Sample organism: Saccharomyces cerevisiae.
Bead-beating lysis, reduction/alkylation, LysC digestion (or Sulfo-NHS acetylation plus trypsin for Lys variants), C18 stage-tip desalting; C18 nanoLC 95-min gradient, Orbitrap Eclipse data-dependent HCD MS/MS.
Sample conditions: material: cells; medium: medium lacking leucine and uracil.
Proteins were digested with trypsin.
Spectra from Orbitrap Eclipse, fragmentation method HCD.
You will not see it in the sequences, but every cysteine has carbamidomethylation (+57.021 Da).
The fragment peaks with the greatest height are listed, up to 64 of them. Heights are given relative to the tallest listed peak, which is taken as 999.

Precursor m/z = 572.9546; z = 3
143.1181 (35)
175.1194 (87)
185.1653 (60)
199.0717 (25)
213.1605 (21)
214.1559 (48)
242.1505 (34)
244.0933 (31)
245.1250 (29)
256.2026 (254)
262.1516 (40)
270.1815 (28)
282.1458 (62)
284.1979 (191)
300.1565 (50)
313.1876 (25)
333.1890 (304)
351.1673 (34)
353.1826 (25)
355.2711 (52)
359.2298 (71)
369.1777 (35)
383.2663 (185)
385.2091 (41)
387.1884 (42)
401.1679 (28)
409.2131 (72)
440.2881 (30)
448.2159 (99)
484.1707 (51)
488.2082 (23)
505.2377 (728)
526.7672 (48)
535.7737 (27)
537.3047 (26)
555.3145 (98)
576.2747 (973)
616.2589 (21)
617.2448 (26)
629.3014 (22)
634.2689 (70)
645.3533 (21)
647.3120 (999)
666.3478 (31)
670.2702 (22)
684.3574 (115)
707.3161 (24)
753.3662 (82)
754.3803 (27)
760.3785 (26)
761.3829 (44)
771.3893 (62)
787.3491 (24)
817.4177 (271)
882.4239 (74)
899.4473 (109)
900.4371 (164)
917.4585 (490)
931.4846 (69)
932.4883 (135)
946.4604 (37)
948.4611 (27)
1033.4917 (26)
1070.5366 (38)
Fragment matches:
- 175.1194: y1
- 262.1516: y2
- 333.1890: y3
- 448.2159: y4
- 505.2377: y5
- 576.2747: y6
- 647.3120: y7
- 817.4177: y8
- 409.2131: y8^2
- 946.4604: y9
- 1033.4917: y10
- 284.1979: b2
- 383.2663: b3
- 440.2881: b4
- 555.3145: b5
- 684.3574: b6
- 771.3893: b7
- 900.4371: b8
- 1070.5366: b9
- 535.7737: b9^2
- 245.1250: y2-NH3
- 488.2082: y5-NH3
- 629.3014: y7-H2O
- 537.3047: b5-H2O
- 666.3478: b6-H2O
- 882.4239: b8-H2O
- 526.7672: b9-H2O^2
- 143.1181: a1
- 256.2026: a2
- 355.2711: a3
- 185.1653: LV-CO internal
- 213.1605: LV internal
- 214.1559: K[Acetyl]A-CO internal
- 242.1505: K[Acetyl]A internal
- 244.0933: AGD internal
- 270.1815: LVG internal
- 282.1458: EK[Acetyl]-H2O internal
- 300.1565: EK[Acetyl] internal
- 313.1876: K[Acetyl]AA internal
- 369.1777: SEK[Acetyl]-H2O internal
- 385.2091: LVGD internal
- 387.1884: SEK[Acetyl] internal
- 401.1679: VGDE internal
ID: K[Acetyl]LVGDESEK[Acetyl]AAGDASR (confidence 70%); alternatively [Acetyl]-KLVGDESEK[Acetyl]AAGDASR (confidence 5%); alternatively something else (confidence 25%)
The doubt is over which residue is modified.